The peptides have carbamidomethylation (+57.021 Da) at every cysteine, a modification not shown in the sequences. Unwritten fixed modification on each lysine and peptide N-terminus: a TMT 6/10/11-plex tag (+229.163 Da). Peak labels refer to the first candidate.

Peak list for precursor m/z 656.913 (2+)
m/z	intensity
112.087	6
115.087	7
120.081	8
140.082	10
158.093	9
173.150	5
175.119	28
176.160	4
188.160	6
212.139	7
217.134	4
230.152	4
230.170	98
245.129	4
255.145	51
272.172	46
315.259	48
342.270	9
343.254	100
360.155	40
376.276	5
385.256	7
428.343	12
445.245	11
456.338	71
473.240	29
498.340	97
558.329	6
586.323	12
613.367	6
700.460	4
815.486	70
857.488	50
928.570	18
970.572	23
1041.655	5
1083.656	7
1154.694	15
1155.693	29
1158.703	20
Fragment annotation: 175.12 -> y1 +R, 272.17 -> y2 +P, 385.26 -> y3 +I, 498.34 -> y4 +I, 613.37 -> y5 +D, 857.49 -> y7 +PF, 970.57 -> y8 +I, 343.25 -> b1 +I, 456.34 -> b2 +I, 700.46 -> b4 +PF, 815.49 -> b5 +D, 928.57 -> b6 +I, 1041.66 -> b7 +I, 158.09 -> y1-NH3, 255.15 -> y2-NH3, 315.26 -> a1, 428.34 -> a2, 217.13 -> int(PF-CO), 245.13 -> int(PF), 360.16 -> int(PFD), 473.24 -> int(IPFD), 586.32 -> int(PFDII), 112.09 -> Imm-R-NH3, 120.08 -> Imm-F, 230.17 -> cleaved tag
Proposed sequence: IIPFDIIPR
Confidence in the match: 99%
Modifications: only the fixed ones | Theoretical neutral mass: 1311.8117 Da | Matched intensity: 85% | Cleavages seen: 7 of 8 | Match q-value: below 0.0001 | Order taken from the database: P3-F4

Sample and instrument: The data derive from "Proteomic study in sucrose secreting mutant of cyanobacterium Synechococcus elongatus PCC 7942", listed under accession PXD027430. Organism of origin: Synechococcus elongatus PCC 7942 = FACHB-805. Sample details: strain: PCC 7942. The digest was prepared with trypsin. The spectra were recorded on Q Exactive HF.